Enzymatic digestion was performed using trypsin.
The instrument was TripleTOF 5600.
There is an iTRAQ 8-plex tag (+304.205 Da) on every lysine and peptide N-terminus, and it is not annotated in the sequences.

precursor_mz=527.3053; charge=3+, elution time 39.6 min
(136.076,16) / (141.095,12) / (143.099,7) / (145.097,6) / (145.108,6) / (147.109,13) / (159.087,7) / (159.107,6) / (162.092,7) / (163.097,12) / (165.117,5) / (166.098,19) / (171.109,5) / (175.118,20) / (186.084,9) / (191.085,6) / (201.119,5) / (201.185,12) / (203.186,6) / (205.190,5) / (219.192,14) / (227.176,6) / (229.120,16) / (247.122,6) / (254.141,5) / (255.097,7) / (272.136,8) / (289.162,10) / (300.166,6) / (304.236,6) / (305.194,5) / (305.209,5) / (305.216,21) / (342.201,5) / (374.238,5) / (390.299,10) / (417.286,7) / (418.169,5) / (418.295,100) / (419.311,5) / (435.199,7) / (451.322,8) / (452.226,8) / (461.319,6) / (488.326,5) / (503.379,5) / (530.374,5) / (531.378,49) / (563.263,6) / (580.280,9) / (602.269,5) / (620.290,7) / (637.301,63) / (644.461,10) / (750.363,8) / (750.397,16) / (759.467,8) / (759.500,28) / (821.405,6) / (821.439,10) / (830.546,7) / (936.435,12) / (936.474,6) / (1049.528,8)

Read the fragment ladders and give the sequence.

Precursor record: m/z 527.3053 | charge 3+ | neutral mass 1578.894 Da.

The y ions, taken from the C-terminus, build up from water plus a proton (19.018):
y1 175.118: +156.100 = R
y2 289.162: +114.044 = N
y3 452.226: +163.064 = Y
y4 580.280: +128.054 = Q
y5 637.301: +57.021 = G
y6 750.397: +113.096 = L/I
y7 821.439: +71.042 = A
Subtracting the last y ion from MH+: 758.46 = a stretch that the mass alone does not identify

b-ion series, N-terminus onward, starting at 1.007 (a proton):
b1 418.295: +417.288 = L/I with the terminal +304.21
b2 531.378: +113.083 = L/I
b3 644.461: +113.083 = L/I
b4 759.500: +115.039 = D

IILDALGQYNR is the matched peptide, and its calculated mass is 1578.904 Da. The ladders do not distinguish L from I.

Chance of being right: 99%
Fragment annotation: 175.118 y1; 289.162 y2; 452.226 y3; 580.280 y4; 637.301 y5; 750.397 y6; 821.439 y7; 936.435 y8; 1049.528 y9; 418.295 b1; 531.378 b2; 644.461 b3; 759.500 b4; 272.136 y2-NH3; 435.199 y3-NH3; 563.263 y4-NH3; 620.290 y5-NH3; 390.299 a1; 503.379 a2; 186.084 internal GQ; 227.176 internal IL; 342.201 internal ILD; 136.076 Imm-Y; 305.209 tag ion